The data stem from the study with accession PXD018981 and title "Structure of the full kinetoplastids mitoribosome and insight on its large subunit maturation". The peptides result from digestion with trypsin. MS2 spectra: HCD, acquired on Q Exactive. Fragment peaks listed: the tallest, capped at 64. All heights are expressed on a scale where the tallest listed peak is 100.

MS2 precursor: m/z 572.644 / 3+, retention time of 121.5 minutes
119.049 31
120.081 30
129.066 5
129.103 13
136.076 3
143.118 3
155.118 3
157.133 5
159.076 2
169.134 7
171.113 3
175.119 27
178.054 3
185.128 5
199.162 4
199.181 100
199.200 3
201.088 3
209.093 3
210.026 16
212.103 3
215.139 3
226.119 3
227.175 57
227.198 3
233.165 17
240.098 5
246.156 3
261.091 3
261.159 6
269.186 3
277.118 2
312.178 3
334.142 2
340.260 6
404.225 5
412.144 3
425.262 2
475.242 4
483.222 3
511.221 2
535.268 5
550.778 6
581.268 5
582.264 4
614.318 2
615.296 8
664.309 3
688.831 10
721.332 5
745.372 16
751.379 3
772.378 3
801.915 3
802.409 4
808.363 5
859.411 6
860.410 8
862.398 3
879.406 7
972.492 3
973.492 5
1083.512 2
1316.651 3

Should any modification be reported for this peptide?
None.

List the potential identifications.
#1 LLLFEGFQHRWNR - firm

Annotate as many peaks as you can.
120.081 -> immonium F, 175.119 -> y1, 199.181 -> a2, 227.175 -> b2, 233.165 -> internal-LF-CO, 261.159 -> internal-LF, 277.118 -> internal-FE, 334.142 -> internal-FEG, 340.260 -> b3, 475.242 -> y3, 550.778 -> y8++, 614.318 -> y4-NH3, 615.296 -> y9++, 688.831 -> y10++, 745.372 -> y11++, 751.379 -> y5-NH3, 801.915 -> y12++, 1083.512 -> y8-NH3

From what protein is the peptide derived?
Uncharacterized protein (LtaPh_2719700, A0A640KKQ5, Leishmania tarentolae), residues 700 to 712.

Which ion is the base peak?
Peak m/z 199.181 -> a2: the first 2 residues (LL), charge 1+, minus CO.

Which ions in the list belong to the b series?
b2 and b3.

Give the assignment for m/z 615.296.
m/z 615.296 corresponds to y9++, i.e. the last 9 residues (EGFQHRWNR), charge 2+.